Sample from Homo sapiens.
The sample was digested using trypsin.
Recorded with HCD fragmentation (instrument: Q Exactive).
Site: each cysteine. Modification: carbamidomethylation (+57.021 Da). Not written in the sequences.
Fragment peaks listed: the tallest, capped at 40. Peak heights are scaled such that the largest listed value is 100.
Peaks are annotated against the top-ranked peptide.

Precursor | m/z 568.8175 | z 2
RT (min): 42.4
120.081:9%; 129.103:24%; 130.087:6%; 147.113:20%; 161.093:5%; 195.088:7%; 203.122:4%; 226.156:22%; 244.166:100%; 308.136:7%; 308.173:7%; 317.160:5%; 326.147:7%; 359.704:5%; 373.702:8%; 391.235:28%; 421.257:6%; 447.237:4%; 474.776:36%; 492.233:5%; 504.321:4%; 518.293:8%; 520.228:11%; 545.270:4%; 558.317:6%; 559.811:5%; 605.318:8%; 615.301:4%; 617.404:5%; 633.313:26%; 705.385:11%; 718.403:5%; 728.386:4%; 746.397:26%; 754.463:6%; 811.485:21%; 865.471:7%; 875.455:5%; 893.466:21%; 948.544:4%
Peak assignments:
  120.081 imm F
  129.103 y1-H2O
  130.087 y1-NH3
  147.113 y1
  161.093 a2
  195.088 internal HG
  226.156 y2-H2O
  244.166 y2
  308.136 b3-H2O
  308.173 internal GHL
  317.160 b6(2+)
  326.147 b3
  373.702 b7(2+)
  391.235 y3
  421.257 internal GHLI
  447.237 b8(2+)
  474.776 y8(2+)
  492.233 a5
  504.321 y4
  518.293 y9(2+)
  520.228 b5
  559.811 prec-H2O(2+)
  605.318 a6
  615.301 b6-H2O
  617.404 y5
  633.313 b6
  718.403 a7
  728.386 b7-H2O
  746.397 b7
  754.463 y6
  811.485 y7
  865.471 a8
  875.455 b8-H2O
  893.466 b8
  948.544 y8
Best hit: TSHGHLIFPK
P(correct): 99%
Runners-up: none found
Modifications: none
Chemical formula: C53H81N15O13
Theoretical neutral mass: 1135.6138 Da
Intensity explained: 94%
Cleavages seen: 9 of 9
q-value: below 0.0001
Protein match: Integrin alpha-2 (ITGA2, P17301)
Species: Homo sapiens
Precursor neutral mass: 1135.620 Da
Order not fixed by the main ion series: none